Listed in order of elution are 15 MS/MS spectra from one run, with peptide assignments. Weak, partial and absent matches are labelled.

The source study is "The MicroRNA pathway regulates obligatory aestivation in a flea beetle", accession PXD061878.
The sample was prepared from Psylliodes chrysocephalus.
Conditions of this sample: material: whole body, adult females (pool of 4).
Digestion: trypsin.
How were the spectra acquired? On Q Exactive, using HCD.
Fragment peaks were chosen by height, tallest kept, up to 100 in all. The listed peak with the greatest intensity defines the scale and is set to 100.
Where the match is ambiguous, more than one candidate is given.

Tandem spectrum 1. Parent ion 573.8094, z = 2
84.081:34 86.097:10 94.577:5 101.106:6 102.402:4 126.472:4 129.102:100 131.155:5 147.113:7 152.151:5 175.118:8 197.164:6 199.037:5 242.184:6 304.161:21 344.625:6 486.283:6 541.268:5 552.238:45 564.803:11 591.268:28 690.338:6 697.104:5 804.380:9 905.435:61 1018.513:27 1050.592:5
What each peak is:
175.118 y(1) +R
304.161 y(2) +E
591.268 y(5) +SAE
690.338 y(6) +V
804.380 y(7) +N
905.435 y(8) +T
1018.513 y(9) +L
242.184 b(2) +KL
101.106 a(1)
564.803 precursor-H2O++
84.081 immonium K-NH3
86.097 immonium L/I
Best match: KLTNVSAEER
Confidence: near certain
Modifications: none; Molecular formula: C47H83N15O18; Mass error: +0.2 ppm

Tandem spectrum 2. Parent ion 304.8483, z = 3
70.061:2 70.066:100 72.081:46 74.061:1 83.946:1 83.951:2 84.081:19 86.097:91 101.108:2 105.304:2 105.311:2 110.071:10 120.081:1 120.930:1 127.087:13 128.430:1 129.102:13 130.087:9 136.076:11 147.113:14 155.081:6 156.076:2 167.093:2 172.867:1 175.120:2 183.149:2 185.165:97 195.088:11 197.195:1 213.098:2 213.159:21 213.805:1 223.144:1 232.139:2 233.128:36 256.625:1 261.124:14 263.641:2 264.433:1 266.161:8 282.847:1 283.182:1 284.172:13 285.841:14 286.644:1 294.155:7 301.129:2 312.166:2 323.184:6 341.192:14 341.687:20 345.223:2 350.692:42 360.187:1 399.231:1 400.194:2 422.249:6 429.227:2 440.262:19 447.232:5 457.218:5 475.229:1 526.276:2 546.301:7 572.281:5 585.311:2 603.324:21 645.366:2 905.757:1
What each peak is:
147.113 y(1) +K
74.061 y(1)++
284.172 y(2) +H
341.192 y(3) +G
440.262 y(4) +V
603.324 y(5) +Y
350.692 y(6)++ +P
213.159 b(2) +LV
129.102 y(1)-H2O
130.087 y(1)-NH3
266.161 y(2)-H2O
323.184 y(3)-H2O
422.249 y(4)-H2O
185.165 a(2)
167.093 int GH-CO
195.088 int GH
233.128 int PY-CO
261.124 int PY
294.155 int VGH
457.218 int YVGH
70.066 immonium P
72.081 immonium V
84.081 immonium K-NH3
86.097 immonium L/I
101.108 immonium K
110.071 immonium H
136.076 immonium Y
Best match: LVPYVGHK
Confidence: very likely
Modifications: none; Molecular formula: C44H69N11O10; Mass error: +0.2 ppm

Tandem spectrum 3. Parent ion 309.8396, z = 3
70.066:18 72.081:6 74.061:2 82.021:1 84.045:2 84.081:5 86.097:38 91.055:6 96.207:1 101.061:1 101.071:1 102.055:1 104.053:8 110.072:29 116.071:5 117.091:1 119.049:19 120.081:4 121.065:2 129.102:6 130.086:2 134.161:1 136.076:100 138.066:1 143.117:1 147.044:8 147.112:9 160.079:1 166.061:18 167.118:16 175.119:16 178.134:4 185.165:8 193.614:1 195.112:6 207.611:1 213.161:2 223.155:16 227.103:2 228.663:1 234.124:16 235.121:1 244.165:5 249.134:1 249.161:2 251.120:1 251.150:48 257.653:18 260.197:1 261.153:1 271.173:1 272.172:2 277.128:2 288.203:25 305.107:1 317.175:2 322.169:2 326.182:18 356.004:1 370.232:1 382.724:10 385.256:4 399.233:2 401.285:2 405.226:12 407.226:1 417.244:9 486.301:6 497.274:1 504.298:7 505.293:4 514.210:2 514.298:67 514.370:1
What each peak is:
175.119 y(1) +R
288.203 y(2) +L
417.244 y(3) +E
514.298 y(4) +P
257.653 y(4)++
326.182 y(5)++ +H
382.724 y(6)++ +L
207.611 b(3)++ +YLH
399.233 y(3)-H2O
497.274 y(4)-NH3
317.175 y(5)-H2O++
249.161 a(2)
223.155 int LH-CO
227.103 int PE
235.121 int HP
251.150 int LH
70.066 immonium P
84.045 immonium E-H2O
86.097 immonium L/I
102.055 immonium E
110.072 immonium H
136.076 immonium Y
Best match: YLHPELR
Confidence: near certain
Modifications: none; Molecular formula: C43H66N12O11; Mass error: -0.5 ppm

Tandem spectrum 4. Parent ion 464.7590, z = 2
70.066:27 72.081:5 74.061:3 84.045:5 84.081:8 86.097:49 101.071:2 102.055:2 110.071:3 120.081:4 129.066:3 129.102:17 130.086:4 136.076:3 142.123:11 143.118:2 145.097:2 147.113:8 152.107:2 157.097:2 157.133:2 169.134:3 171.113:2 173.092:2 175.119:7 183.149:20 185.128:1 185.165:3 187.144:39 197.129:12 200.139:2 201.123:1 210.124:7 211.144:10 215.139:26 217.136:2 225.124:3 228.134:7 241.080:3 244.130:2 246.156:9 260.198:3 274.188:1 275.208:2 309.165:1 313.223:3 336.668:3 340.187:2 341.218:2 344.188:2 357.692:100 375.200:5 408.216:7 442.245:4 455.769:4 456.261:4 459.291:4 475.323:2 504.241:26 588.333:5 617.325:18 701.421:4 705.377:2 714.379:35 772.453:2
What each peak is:
175.119 y(1) +R
246.156 y(2) +A
375.200 y(3) +E
504.241 y(4) +E
617.325 y(5) +I
309.165 y(5)++
408.216 y(7)++ +PT
211.144 b(2) +IP
183.149 a(2)
70.066 immonium P
74.061 immonium T
84.045 immonium E-H2O
86.097 immonium L/I
102.055 immonium E
Best match: IPTIEEAR
Confidence: very likely
Modifications: none; Molecular formula: C40H69N11O14; Mass error: +1.0 ppm

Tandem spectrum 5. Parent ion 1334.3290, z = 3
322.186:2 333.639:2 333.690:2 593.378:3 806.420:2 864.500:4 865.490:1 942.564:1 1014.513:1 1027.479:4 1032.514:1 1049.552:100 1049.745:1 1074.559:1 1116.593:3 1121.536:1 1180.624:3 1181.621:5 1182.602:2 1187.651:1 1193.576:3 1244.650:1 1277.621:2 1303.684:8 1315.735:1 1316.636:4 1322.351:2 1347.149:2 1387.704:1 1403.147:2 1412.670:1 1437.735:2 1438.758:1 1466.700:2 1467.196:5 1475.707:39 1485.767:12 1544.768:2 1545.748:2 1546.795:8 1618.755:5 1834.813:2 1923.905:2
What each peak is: nothing assigned
Best match: not identified

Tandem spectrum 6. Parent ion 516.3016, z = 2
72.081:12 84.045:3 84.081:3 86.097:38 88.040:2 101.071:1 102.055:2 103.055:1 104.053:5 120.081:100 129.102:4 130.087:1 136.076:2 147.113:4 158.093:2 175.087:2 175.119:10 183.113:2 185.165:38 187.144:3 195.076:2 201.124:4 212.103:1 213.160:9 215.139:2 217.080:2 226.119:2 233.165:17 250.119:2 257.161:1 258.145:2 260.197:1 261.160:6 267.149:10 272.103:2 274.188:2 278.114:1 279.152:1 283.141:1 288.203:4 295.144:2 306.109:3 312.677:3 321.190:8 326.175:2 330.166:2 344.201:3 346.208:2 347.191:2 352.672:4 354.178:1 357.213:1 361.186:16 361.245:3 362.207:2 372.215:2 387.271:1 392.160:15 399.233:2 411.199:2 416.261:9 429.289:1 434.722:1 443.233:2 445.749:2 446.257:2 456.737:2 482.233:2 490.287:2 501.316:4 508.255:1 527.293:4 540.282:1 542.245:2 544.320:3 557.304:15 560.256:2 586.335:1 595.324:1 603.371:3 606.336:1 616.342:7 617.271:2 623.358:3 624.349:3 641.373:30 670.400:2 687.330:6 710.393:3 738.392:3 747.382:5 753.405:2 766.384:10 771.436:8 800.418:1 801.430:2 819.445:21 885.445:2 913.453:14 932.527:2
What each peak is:
147.113 y(1) +K
260.197 y(2) +L
361.245 y(3) +T
490.287 y(4) +E
603.371 y(5) +L
819.445 y(7) +SE
932.527 y(8) +I
213.160 b(2) +VI
129.102 y(1)-H2O
130.087 y(1)-NH3
801.430 y(7)-H2O
185.165 a(2)
330.166 int ISE
72.081 immonium V
84.045 immonium E-H2O
84.081 immonium K-NH3
86.097 immonium L/I
102.055 immonium E
Best match: VISELETLK
Confidence: very likely
Modifications: none; Molecular formula: C46H82N10O16; Mass error: -2.3 ppm

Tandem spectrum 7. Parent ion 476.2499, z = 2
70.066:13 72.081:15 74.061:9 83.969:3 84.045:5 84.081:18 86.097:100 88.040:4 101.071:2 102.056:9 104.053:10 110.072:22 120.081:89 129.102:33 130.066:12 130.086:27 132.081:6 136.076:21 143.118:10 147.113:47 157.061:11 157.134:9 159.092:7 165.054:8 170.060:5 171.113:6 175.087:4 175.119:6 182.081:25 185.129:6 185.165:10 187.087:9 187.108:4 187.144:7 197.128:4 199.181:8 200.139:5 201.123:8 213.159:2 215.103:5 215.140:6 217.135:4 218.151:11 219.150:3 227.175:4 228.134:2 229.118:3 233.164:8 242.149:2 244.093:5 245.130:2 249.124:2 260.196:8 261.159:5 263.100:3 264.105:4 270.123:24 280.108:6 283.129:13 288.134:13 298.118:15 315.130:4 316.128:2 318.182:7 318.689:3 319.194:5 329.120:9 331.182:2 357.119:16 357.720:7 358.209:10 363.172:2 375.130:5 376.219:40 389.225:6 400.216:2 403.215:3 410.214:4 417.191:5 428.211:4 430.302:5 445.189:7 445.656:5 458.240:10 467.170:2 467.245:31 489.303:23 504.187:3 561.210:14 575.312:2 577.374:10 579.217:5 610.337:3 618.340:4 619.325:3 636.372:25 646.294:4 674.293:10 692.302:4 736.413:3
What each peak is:
147.113 y(1) +K
218.151 y(2) +A
319.194 y(3) +T
376.219 y(4) +G
489.303 y(5) +L
636.372 y(6) +F
318.689 y(6)++
316.128 b(2) +EW
129.102 y(1)-H2O
130.086 y(1)-NH3
200.139 y(2)-H2O
201.123 y(2)-NH3
358.209 y(4)-H2O
403.215 y(7)-NH3++
298.118 b(2)-H2O
445.189 b(3)-H2O
102.056 a(1)
288.134 a(2)
467.245 precursor-H2O++
143.118 int LG-CO
171.113 int LG
233.164 int FL-CO
261.159 int FL
318.182 int FLG
74.061 immonium T
84.045 immonium E-H2O
84.081 immonium K-NH3
86.097 immonium L/I
120.081 immonium F
159.092 immonium W
Best match: EWFLGTAK
Confidence: very likely
Modifications: none; Molecular formula: C46H66N10O12; Mass error: -1.0 ppm

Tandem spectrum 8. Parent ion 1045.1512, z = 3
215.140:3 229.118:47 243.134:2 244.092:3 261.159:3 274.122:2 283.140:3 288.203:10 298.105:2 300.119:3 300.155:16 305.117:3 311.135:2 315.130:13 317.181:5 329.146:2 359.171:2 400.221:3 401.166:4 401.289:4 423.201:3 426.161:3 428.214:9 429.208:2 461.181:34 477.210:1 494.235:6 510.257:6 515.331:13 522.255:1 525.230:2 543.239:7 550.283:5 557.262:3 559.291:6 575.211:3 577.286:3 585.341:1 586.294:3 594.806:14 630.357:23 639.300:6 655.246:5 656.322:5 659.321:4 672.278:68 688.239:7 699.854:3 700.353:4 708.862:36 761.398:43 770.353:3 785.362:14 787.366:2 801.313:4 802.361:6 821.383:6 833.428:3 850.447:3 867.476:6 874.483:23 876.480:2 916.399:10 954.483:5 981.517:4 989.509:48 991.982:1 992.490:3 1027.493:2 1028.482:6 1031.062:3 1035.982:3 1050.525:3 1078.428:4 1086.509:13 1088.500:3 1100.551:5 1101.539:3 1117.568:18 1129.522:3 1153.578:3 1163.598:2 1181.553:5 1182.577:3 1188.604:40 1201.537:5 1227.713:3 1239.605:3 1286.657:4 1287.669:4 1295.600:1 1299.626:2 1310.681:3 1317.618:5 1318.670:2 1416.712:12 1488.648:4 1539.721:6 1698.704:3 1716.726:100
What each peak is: nothing assigned
Best match: unknown

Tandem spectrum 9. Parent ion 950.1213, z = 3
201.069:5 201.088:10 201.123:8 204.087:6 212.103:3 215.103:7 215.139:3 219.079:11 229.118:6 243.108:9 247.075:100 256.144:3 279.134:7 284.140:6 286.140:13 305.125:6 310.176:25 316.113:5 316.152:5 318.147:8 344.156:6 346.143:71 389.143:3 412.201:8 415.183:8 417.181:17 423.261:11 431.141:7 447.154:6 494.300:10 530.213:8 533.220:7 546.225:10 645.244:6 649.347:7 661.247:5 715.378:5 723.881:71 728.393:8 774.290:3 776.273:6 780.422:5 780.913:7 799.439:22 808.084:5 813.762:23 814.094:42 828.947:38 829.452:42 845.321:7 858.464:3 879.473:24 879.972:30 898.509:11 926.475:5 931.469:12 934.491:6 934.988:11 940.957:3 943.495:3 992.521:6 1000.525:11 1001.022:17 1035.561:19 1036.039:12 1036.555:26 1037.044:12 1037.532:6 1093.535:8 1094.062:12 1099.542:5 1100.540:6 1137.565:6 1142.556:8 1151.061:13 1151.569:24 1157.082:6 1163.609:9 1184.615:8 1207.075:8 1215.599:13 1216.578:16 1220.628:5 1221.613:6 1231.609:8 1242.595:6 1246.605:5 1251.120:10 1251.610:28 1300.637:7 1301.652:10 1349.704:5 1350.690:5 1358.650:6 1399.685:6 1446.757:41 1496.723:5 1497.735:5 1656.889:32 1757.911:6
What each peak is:
310.176 y(2) +YK
423.261 y(3) +L
494.300 y(4) +A
728.393 y(6) +SF
799.439 y(7) +A
898.509 y(8) +V
1035.561 y(9) +H
1163.609 y(10) +Q
1349.704 y(11) +W
1446.757 y(12) +P
723.881 y(12)++
780.422 y(13)++ +L
1037.044 y(18)++
1216.578 y(21)++ +EDD
247.075 b(2) +MD
346.143 b(3) +V
417.181 b(4) +A
546.225 b(5) +E
661.247 b(6) +D
776.273 b(7) +D
992.521 y(17)-H2O++
219.079 a(2)
318.147 a(3)
201.088 int AE
215.103 int DV
243.108 int NQ
256.144 int PW-CO
284.140 int PW
286.140 int DVA
316.113 int AED
412.201 int PWQ
415.183 int DVAE
431.141 int AEDD
Best match: MDVAEDDANQSP(ox)LPWQHVASFALYK
Confidence: very likely
Modifications: oxidation on P12; Molecular formula: C127H186N32O41S; Mass error: +8.7 ppm

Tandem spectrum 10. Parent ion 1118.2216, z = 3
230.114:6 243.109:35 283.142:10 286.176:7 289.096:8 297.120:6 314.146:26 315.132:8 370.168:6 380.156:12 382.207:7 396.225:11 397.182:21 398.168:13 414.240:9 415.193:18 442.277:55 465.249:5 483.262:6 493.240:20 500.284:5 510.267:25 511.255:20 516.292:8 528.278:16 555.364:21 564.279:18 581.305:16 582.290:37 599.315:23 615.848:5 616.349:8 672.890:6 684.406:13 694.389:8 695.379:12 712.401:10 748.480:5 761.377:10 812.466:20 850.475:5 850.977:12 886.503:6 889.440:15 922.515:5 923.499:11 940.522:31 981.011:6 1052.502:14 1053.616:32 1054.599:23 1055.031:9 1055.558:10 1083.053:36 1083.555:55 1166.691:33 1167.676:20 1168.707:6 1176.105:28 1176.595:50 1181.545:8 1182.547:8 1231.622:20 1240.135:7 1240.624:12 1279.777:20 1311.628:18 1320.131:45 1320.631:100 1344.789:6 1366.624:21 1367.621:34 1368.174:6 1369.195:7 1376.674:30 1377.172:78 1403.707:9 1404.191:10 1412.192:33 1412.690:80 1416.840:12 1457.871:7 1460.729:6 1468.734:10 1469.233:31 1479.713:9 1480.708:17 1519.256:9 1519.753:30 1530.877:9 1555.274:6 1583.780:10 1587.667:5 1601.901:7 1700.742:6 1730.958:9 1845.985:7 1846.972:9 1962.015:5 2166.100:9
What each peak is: nothing assigned
Best match: no peptide assigned
Seems to contain ions of: NAGATLAIC(cam)QWGFDDEANHLLLQQELPAVR/3 at m/z 1117.55, with b(3) 243.109, b(4) 314.146, b(5) 415.193, y(4) 442.277, b(6) 528.278, y(5) 555.364, b(7) 599.315, y(6) 684.406, b(8) 712.401, y(7) 812.466, y(8) 940.522, y(10) 1166.691, y(11) 1279.777, y(12) 1416.840, y(13) 1530.877, y(15) 1730.958, y(16) 1845.985

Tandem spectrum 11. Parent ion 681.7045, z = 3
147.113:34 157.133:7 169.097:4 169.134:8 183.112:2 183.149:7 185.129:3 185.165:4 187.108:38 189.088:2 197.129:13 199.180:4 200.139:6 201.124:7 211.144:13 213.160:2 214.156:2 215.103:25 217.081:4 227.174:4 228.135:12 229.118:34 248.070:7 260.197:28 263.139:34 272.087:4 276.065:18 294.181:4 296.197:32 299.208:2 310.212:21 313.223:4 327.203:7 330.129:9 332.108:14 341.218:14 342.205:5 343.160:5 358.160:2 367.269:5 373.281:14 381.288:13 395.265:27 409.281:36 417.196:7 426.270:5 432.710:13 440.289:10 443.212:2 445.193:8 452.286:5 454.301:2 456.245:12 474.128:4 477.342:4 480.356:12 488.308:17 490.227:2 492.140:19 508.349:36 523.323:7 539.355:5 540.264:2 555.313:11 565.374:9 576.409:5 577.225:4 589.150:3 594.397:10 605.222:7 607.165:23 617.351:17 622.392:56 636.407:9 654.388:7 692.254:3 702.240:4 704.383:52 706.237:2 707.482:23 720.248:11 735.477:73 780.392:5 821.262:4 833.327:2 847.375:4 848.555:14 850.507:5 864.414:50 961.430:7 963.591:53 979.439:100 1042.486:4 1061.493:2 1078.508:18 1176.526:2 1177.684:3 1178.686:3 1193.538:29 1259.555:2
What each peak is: nothing assigned
Best match: unassigned

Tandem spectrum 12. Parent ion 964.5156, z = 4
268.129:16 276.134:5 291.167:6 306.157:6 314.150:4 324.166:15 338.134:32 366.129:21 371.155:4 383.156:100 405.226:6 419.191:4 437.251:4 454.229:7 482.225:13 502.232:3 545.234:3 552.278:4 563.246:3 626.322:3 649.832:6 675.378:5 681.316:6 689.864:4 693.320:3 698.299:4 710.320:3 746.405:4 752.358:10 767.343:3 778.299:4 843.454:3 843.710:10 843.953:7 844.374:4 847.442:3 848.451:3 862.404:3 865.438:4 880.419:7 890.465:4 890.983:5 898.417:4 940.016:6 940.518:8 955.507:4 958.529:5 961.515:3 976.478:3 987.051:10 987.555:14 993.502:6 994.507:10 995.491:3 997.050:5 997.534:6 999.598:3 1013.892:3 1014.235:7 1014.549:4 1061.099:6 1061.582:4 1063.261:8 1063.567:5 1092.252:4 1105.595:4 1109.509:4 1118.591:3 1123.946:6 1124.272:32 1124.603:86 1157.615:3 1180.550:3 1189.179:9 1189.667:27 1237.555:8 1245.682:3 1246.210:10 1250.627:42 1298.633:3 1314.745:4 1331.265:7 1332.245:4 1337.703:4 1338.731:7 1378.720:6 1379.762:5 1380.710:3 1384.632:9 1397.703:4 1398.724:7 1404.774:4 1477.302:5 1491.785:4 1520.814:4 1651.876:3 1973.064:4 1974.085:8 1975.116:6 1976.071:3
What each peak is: nothing assigned
Best match: unassigned

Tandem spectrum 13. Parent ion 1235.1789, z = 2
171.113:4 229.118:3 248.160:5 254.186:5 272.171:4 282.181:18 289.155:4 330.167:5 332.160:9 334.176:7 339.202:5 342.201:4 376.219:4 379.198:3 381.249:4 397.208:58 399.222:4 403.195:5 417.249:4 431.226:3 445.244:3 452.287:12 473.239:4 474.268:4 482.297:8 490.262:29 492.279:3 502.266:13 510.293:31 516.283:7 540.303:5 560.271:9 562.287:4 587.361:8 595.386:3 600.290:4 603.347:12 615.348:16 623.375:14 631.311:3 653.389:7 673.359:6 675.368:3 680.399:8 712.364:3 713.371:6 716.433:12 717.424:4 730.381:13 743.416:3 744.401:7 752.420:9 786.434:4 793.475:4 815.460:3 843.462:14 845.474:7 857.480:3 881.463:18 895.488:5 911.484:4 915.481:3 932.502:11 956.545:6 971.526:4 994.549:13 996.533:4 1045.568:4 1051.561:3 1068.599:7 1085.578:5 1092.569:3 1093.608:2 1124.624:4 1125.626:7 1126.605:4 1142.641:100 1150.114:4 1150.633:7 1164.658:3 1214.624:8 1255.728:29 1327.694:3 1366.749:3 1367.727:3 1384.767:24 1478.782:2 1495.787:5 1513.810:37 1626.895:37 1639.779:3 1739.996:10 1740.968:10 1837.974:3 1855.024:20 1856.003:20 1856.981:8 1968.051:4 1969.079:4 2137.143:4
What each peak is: nothing assigned
Best match: unassigned

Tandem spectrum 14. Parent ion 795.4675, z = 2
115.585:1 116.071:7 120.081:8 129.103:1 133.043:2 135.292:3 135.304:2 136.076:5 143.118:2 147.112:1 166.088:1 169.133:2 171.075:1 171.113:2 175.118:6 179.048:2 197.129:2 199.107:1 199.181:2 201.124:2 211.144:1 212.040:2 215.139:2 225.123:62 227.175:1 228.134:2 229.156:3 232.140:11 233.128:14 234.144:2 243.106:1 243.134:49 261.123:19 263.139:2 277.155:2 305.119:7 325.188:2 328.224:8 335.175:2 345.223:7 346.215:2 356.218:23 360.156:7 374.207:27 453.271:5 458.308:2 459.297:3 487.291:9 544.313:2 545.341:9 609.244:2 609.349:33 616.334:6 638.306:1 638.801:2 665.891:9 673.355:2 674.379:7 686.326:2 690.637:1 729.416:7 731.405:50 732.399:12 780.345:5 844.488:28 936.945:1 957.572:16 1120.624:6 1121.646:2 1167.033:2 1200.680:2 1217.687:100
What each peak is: nothing assigned
Best match: unknown

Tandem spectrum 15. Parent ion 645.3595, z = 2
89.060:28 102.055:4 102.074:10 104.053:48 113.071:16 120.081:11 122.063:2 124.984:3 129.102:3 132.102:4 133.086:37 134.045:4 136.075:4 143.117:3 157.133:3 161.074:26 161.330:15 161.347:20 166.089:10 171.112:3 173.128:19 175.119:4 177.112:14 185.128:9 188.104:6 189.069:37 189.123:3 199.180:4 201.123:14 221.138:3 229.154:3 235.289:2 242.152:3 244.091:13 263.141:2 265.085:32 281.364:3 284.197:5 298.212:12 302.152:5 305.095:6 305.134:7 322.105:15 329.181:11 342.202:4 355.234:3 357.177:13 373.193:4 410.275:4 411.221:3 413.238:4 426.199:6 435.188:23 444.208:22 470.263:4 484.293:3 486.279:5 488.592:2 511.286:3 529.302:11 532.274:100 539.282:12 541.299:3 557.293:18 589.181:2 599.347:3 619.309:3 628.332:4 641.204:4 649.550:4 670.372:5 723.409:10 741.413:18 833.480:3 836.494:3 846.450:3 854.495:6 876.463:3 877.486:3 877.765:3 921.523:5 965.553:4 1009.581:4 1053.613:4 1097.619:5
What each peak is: nothing assigned
Best match: no confident match